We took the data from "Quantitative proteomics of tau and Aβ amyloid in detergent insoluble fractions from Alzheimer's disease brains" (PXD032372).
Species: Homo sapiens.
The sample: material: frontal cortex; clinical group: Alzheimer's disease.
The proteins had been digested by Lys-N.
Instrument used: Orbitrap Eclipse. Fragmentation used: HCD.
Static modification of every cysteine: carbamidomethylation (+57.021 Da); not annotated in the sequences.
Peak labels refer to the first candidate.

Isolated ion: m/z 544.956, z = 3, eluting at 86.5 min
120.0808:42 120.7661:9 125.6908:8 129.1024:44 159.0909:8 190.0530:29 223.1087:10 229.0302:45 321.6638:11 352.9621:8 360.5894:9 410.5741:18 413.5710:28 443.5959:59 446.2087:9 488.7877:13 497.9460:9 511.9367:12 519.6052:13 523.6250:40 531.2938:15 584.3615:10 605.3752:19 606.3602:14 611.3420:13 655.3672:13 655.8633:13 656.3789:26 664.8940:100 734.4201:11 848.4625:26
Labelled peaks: 605.3752 y5, 734.4201 y6, 848.4625 y7, 664.8940 y11²⁺, 443.5959 y11³⁺, 190.0530 b1, 656.3789 y11-NH3²⁺, 523.6250 parent-CH4SO³⁺, 120.0808 F immonium
Candidate: [Acetyl]-M[Oxidation]DPRKVNELRAFV (prob. 90%)
PTMs: acetylation on the N-terminus and oxidation on M1 | Molecular formula: C71H117N21O21S | Calculated mass: 1631.8454 Da | Explained intensity: 51% | Cleavages seen: 5 of 12 | Order not fixed by the main ion series: P3-V6, L9-V13